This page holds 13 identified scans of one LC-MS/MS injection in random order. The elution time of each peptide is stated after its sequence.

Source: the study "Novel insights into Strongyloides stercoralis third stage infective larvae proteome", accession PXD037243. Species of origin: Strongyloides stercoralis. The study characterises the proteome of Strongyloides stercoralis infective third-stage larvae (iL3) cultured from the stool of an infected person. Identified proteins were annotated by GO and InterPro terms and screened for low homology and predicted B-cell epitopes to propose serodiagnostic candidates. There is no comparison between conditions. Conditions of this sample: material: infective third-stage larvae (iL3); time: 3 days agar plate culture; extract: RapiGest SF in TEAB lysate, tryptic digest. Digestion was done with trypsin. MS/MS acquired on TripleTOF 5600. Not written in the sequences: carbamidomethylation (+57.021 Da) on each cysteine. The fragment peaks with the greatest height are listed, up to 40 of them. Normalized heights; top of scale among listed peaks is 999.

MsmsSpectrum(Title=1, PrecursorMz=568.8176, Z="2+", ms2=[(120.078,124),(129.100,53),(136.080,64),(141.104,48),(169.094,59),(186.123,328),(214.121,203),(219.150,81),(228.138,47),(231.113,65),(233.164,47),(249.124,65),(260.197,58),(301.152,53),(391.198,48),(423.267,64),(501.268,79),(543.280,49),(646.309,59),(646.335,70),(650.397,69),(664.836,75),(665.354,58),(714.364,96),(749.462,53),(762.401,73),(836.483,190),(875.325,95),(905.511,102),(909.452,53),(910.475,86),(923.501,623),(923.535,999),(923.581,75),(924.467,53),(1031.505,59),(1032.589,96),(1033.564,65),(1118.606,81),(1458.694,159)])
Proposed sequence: NVSSVNLYIK (0.99)
Matched peaks:
m/z 260.197: y2 +IK
m/z 423.267: y3 +Y
m/z 650.397: y5 +NL
m/z 749.462: y6 +V
m/z 836.483: y7 +S
m/z 923.535: y8 +S
m/z 214.121: b2 +NV
m/z 301.152: b3 +S
m/z 714.364: b7
m/z 905.511: y8-H2O
m/z 186.123: a2
m/z 228.138: int NL
m/z 391.198: int NLY
Elution time: 12.0 minutes

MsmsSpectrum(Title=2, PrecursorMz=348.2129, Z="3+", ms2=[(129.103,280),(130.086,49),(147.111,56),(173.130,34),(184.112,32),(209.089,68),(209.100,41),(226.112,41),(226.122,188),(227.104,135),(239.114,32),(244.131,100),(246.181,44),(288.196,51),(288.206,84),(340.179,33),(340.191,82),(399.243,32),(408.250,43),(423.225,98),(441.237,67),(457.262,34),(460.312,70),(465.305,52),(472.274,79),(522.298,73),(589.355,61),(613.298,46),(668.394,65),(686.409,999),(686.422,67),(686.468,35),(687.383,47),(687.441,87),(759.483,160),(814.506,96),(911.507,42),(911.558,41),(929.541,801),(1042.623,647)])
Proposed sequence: IDKPEITVK (0.99)
Matched peaks:
m/z 147.111: y1 +K
m/z 246.181: y2 +V
m/z 460.312: y4 +IT
m/z 589.355: y5 +E
m/z 686.409: y6 +P
m/z 814.506: y7 +K
m/z 129.103: y1-H2O
m/z 130.086: y1-NH3
m/z 668.394: y6-H2O
m/z 399.243: y7-NH3++
m/z 340.191: b3-NH3
m/z 227.104: int PE
m/z 244.131: int DK
m/z 441.237: int PEIT
Elution time: 9.4 minutes

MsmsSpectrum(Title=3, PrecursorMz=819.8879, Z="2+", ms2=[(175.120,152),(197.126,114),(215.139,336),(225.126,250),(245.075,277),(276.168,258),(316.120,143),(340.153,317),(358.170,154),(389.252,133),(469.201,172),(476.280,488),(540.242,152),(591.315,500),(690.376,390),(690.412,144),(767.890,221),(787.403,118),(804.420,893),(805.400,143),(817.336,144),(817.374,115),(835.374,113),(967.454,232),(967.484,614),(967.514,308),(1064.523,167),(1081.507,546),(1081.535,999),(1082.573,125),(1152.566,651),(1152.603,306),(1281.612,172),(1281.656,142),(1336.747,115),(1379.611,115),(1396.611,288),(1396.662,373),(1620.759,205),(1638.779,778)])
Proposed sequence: ELDEANYNVDSITR (0.99)
Matched peaks:
m/z 175.120: y1 +R
m/z 276.168: y2 +T
m/z 389.252: y3 +I
m/z 476.280: y4 +S
m/z 591.315: y5 +D
m/z 690.376: y6 +V
m/z 804.420: y7 +N
m/z 967.484: y8 +Y
m/z 1081.535: y9 +N
m/z 1152.566: y10 +A
m/z 1281.612: y11 +E
m/z 1396.611: y12 +D
m/z 787.403: y7-NH3
m/z 1379.611: y12-NH3
m/z 225.126: b2-H2O
m/z 340.153: b3-H2O
m/z 469.201: b4-H2O
m/z 817.336: b7-H2O
m/z 215.139: a2
Elution time: 11.8 minutes

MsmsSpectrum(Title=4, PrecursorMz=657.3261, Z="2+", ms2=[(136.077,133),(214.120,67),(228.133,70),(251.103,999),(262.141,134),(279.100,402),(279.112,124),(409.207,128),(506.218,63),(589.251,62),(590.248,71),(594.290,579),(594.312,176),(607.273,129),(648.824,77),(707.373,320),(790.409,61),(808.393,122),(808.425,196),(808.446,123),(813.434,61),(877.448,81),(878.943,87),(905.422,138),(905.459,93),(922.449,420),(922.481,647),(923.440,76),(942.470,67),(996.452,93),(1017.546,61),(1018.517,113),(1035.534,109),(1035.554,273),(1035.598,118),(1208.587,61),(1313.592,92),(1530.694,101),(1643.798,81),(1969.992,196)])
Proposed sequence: DYLNTIGQFDK (0.99)
Matched peaks:
m/z 262.141: y2 +DK
m/z 409.207: y3 +F
m/z 594.290: y5 +GQ
m/z 707.373: y6 +I
m/z 808.425: y7 +T
m/z 922.449: y8 +N
m/z 1035.554: y9 +L
m/z 279.100: b2 +DY
m/z 506.218: b4 +LN
m/z 607.273: b5 +T
m/z 905.422: b8 +IGQ
m/z 790.409: y7-H2O
m/z 1017.546: y9-H2O
m/z 1018.517: y9-NH3
m/z 589.251: b5-H2O
m/z 590.248: b5-NH3
m/z 251.103: a2
m/z 877.448: a8
m/z 228.133: int LN
m/z 136.077: Y immonium
Elution time: 14.4 minutes

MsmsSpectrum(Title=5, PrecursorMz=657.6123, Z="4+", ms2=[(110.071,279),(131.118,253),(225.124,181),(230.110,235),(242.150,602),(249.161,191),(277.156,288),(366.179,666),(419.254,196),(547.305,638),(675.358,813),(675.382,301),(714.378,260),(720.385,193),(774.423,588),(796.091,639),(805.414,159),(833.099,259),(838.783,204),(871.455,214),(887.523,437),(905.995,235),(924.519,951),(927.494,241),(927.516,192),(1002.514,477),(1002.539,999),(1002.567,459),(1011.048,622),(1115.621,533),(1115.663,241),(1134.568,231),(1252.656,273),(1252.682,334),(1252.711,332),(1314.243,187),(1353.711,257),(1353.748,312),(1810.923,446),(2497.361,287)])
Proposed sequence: LQVEHPISEQITHIDIVQQMLR (0.99)
Matched peaks:
m/z 547.305: y4
m/z 675.358: y5 +Q
m/z 774.423: y6 +V
m/z 887.523: y7 +I
m/z 1002.539: y8 +D
m/z 1115.621: y9 +I
m/z 1252.682: y10 +H
m/z 1353.748: y11 +T
m/z 1810.923: y15
m/z 905.995: y15++
m/z 1011.048: y17++ +PI
m/z 796.091: y20+++ +VEH
m/z 838.783: y21+++ +Q
m/z 242.150: b2 +LQ
m/z 927.494: b16++
m/z 225.124: b2-NH3
m/z 366.179: int VEH
m/z 110.071: H immonium
Elution time: 17.8 minutes

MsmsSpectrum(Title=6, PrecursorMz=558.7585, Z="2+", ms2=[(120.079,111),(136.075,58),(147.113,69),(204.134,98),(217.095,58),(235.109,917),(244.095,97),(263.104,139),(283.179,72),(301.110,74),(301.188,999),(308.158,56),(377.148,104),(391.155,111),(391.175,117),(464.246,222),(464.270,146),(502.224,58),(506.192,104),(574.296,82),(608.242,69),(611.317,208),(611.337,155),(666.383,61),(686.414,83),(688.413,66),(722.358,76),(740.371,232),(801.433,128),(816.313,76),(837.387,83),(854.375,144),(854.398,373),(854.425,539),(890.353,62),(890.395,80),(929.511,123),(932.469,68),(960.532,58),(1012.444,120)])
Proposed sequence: DFNEFYPGK (0.99)
Matched peaks:
m/z 147.113: y1 +K
m/z 204.134: y2 +G
m/z 301.188: y3 +P
m/z 464.246: y4 +Y
m/z 611.317: y5 +F
m/z 740.371: y6 +E
m/z 854.398: y7 +N
m/z 263.104: b2 +DF
m/z 377.148: b3 +N
m/z 506.192: b4 +E
m/z 816.313: b6 +FY
m/z 722.358: y6-H2O
m/z 837.387: y7-NH3
m/z 235.109: a2
m/z 244.095: int NE
m/z 120.079: F immonium
m/z 136.075: Y immonium
Elution time: 12.5 minutes

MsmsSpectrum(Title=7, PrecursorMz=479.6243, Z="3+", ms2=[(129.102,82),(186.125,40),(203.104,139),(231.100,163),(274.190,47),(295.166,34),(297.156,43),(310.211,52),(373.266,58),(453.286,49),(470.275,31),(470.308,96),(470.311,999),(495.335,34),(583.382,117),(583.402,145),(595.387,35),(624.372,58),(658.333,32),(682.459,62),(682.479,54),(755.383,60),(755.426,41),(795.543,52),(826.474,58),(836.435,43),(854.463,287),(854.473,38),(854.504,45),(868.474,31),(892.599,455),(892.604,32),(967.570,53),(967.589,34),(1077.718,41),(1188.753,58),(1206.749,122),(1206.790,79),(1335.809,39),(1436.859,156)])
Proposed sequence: TEEGKPLVLPVVR (0.99)
Matched peaks:
m/z 274.190: y2 +VR
m/z 470.308: y4 +PV
m/z 583.402: y5 +L
m/z 682.459: y6 +V
m/z 795.543: y7 +L
m/z 892.599: y8 +P
m/z 1077.718: y10 +GK
m/z 1206.749: y11 +E
m/z 1335.809: y12 +E
m/z 231.100: b2 +TE
m/z 755.383: b7
m/z 854.463: b8 +V
m/z 453.286: y4-NH3
m/z 1188.753: y11-H2O
m/z 836.435: b8-H2O
m/z 203.104: a2
m/z 826.474: a8
m/z 186.125: int GK
m/z 310.211: int PLV
Elution time: 12.4 minutes

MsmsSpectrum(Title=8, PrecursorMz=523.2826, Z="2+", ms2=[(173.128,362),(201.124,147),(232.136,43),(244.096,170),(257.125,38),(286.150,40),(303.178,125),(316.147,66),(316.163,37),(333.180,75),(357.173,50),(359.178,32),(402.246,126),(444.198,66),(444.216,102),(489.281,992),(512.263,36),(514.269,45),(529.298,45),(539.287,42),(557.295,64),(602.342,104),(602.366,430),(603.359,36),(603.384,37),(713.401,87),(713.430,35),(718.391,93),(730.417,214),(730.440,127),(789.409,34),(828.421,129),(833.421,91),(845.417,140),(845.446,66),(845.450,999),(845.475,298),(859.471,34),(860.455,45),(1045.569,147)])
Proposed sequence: SIDQISVAGR (0.99)
Matched peaks:
m/z 232.136: y2 +GR
m/z 303.178: y3 +A
m/z 402.246: y4 +V
m/z 489.281: y5 +S
m/z 602.366: y6 +I
m/z 730.417: y7 +Q
m/z 845.446: y8 +D
m/z 201.124: b2 +SI
m/z 316.147: b3 +D
m/z 444.216: b4 +Q
m/z 557.295: b5 +I
m/z 286.150: y3-NH3
m/z 713.401: y7-NH3
m/z 828.421: y8-NH3
m/z 539.287: b5-H2O
m/z 173.128: a2
m/z 529.298: a5
m/z 1045.569: prec
Elution time: 10.0 minutes

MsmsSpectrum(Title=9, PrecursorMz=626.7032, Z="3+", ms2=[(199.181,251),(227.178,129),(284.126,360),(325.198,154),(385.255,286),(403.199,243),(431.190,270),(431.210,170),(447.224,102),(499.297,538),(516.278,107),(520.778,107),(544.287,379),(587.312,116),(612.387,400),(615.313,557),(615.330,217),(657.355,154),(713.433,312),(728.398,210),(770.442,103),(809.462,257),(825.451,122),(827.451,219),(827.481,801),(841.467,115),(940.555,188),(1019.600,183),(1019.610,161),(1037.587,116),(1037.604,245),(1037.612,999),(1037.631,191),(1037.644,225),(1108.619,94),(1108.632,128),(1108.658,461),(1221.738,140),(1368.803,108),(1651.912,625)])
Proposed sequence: IIPADFIAPINTLNPIR (0.99)
Matched peaks:
m/z 385.255: y3 +PIR
m/z 499.297: y4 +N
m/z 612.387: y5 +L
m/z 713.433: y6 +T
m/z 827.481: y7 +N
m/z 940.555: y8 +I
m/z 1037.612: y9 +P
m/z 1108.658: y10 +A
m/z 1221.738: y11 +I
m/z 1368.803: y12 +F
m/z 1651.912: y15 +PAD
m/z 227.178: b2 +II
m/z 657.355: b6
m/z 770.442: b7 +I
m/z 841.467: b8 +A
m/z 809.462: y7-H2O
m/z 1019.600: y9-H2O
m/z 199.181: a2
m/z 284.126: int PAD
m/z 447.224: int ADFI
m/z 615.313: int PADFIA
Elution time: 20.8 minutes

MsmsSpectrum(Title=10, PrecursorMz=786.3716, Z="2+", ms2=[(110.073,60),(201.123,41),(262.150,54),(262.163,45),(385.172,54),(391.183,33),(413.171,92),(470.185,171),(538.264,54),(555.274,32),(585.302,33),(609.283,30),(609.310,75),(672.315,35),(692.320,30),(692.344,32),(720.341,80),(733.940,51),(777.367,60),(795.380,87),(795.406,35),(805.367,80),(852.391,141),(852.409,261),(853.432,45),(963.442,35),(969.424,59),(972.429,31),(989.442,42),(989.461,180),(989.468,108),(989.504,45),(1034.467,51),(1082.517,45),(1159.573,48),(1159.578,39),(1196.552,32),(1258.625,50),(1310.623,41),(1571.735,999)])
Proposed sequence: (pyro)-QSDVGIHGWAFESR (0.99)
Matched peaks:
m/z 262.150: y2 +SR
m/z 538.264: y4 +FE
m/z 609.310: y5 +A
m/z 795.380: y6 +W
m/z 852.391: y7 +G
m/z 989.461: y8 +H
m/z 1159.573: y10 +GI
m/z 1258.625: y11 +V
m/z 413.171: b4
m/z 470.185: b5 +G
m/z 720.341: b7 +IH
m/z 777.367: b8 +G
m/z 963.442: b9 +W
m/z 1034.467: b10 +A
m/z 972.429: y8-NH3
m/z 385.172: a4
m/z 1571.735: prec
m/z 110.073: H immonium
Elution time: 14.6 minutes

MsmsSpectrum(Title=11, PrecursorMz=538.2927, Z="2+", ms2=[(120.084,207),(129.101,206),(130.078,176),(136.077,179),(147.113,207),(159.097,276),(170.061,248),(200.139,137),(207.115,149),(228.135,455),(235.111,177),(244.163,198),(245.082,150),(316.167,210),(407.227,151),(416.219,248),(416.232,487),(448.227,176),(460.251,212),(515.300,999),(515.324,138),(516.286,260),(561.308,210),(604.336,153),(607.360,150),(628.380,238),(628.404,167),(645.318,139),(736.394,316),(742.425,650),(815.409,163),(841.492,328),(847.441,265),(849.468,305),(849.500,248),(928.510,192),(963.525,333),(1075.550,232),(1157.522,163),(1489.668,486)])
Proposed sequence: FSVNIVGPSR (0.90)
Matched peaks:
m/z 416.219: y4
m/z 515.300: y5 +V
m/z 628.380: y6 +I
m/z 742.425: y7 +N
m/z 841.492: y8 +V
m/z 928.510: y9 +S
m/z 235.111: b2 +FS
m/z 448.227: b4 +VN
m/z 561.308: b5 +I
m/z 316.167: b3-H2O
m/z 207.115: a2
m/z 120.084: F immonium
Elution time: 12.6 minutes

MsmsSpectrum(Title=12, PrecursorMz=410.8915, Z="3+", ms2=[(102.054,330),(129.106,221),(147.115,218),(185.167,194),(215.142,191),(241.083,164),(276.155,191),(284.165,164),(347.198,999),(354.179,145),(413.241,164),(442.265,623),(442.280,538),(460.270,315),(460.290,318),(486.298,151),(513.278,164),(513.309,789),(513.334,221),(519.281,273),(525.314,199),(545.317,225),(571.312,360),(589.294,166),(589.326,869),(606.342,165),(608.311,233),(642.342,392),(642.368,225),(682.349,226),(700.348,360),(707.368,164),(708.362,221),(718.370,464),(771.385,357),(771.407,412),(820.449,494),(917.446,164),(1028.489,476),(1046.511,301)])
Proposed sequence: KIEAAEEIAEK (0.99)
Matched peaks:
m/z 147.115: y1 +K
m/z 276.155: y2 +E
m/z 347.198: y3 +A
m/z 460.270: y4 +I
m/z 589.326: y5 +E
m/z 718.370: y6 +E
m/z 442.265: b4
m/z 513.309: b5 +A
m/z 642.342: b6 +E
m/z 771.385: b7 +E
m/z 571.312: y5-H2O
m/z 700.348: y6-H2O
Elution time: 8.2 minutes

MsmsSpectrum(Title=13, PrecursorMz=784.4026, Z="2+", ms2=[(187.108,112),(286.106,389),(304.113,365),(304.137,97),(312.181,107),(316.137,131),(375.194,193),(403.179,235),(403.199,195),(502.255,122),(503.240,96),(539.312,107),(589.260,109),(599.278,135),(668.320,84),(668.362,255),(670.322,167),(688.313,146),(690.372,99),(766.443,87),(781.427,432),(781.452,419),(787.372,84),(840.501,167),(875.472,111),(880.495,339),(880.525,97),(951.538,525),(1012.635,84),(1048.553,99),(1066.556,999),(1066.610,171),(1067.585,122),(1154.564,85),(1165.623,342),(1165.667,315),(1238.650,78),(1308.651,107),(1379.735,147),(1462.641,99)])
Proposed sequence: STDVVDAVIENIHR (0.90)
Matched peaks:
m/z 312.181: y2 +HR
m/z 539.312: y4 +NI
m/z 781.427: y6 +IE
m/z 880.495: y7 +V
m/z 951.538: y8 +A
m/z 1066.556: y9 +D
m/z 1165.623: y10 +V
m/z 1379.735: y12 +DV
m/z 690.372: y12++
m/z 304.113: b3 +STD
m/z 403.179: b4 +V
m/z 502.255: b5 +V
m/z 688.313: b7 +DA
m/z 787.372: b8 +V
m/z 1048.553: y9-H2O
m/z 286.106: b3-H2O
m/z 599.278: b6-H2O
m/z 1238.650: b12-H2O
Elution time: 16.1 minutes